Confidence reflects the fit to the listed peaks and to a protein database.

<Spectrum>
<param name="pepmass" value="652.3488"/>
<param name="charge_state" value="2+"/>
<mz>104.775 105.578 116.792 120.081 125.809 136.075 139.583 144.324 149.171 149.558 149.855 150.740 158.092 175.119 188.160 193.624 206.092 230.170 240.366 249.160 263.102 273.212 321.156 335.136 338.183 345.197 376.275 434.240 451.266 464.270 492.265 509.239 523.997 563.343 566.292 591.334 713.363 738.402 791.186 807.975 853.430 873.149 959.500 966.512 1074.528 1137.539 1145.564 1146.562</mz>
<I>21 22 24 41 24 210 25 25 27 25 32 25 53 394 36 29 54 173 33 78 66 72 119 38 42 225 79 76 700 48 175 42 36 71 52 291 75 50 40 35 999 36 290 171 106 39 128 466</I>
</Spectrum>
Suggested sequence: (tmt)-DFVFDIYR (confidence 0.99)
PTMs: a TMT 6/10/11-plex tag on the N-terminus | Elemental formula: C60[13C]4H91N12[15N]O16 | Calculated monoisotopic mass: 1302.6811 Da | Bond coverage: 7 of 7 | From protein: Translation initiation factor eIF2 assembly protein (CDC123, A0A8C0Q6P0) | Protein's organism: Canis lupus | Cleavage: one end was not made by the enzyme | Residues whose order the peaks leave open: none
Identified fragments: b5 at 853.430, y3 at 451.266, y1 at 175.119, b3 at 591.334, y7 at 959.500, b1 at 345.197, immonium Y at 136.075, b2 at 492.265, cleaved tag at 230.170, b6 at 966.512, y2-NH3 at 321.156, y3-NH3 at 434.240, y5 at 713.363, a3 at 563.343, internal-FD at 263.102, y1-NH3 at 158.092, y4 at 566.292, b4 at 738.402, a2 at 464.270, internal-FVFD at 509.239, y2 at 338.183, immonium F at 120.081

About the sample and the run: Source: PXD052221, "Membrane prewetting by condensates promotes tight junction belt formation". The sample was taken from Canis lupus familiaris. Peptides were generated by digestion with trypsin. The experiment used Orbitrap Fusion Lumos as its mass spectrometer.